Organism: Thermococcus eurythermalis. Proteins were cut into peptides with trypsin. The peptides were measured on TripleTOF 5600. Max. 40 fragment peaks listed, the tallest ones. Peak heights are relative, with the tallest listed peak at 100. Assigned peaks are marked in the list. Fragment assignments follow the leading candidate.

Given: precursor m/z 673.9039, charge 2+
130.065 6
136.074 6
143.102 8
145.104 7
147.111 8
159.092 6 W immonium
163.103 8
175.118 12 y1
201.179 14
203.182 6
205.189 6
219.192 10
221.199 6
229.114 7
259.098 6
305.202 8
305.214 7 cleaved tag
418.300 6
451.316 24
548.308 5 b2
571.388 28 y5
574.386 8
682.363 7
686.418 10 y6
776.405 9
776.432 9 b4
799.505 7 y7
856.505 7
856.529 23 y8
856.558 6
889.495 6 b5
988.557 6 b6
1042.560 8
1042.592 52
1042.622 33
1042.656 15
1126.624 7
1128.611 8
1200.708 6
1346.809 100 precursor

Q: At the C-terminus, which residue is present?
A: That is arginine (R).

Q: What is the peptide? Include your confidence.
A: [+304.2054]-WGIDIVAIR, 99%

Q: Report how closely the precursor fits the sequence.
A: Expected m/z 673.9085; deviation -6.8 ppm.